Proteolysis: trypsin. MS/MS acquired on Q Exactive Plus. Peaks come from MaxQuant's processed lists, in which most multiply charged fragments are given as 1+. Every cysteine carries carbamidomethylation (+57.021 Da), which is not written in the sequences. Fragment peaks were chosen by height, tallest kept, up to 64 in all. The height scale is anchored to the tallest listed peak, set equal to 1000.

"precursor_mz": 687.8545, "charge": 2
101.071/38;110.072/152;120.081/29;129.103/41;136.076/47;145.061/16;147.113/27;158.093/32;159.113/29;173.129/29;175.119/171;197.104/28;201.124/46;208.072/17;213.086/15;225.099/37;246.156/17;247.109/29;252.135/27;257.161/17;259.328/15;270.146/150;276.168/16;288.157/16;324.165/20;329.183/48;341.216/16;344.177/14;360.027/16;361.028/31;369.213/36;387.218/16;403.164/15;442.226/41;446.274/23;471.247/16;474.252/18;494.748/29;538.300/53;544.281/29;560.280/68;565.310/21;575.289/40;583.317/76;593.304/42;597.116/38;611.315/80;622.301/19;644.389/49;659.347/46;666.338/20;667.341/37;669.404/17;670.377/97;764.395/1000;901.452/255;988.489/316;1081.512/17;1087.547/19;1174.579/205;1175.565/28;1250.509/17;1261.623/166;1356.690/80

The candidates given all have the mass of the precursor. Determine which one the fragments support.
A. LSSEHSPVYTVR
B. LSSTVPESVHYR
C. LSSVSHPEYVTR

Choice C (LSSVSHPEYVTR).

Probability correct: 99%
Assignments:
immonium H	110.072
immonium Y	136.076
y1-NH3	158.093
a2	173.129
y1	175.119
internal SH-CO	197.104
b2	201.124
internal SH	225.099
b3-H2O	270.146
y2	276.168
b3	288.157
internal VSH	324.165
b4-H2O	369.213
b4	387.218
y7-H2O++	442.226
b5	474.252
y8++	494.748
y4	538.300
y9++	544.281
a6	583.317
b6-H2O	593.304
b6	611.315
y11-H2O++	622.301
y5	667.341
y6	764.395
y7	901.452
y8	988.489
b10-H2O	1081.512
y9	1087.547
y10	1174.579
y11	1261.623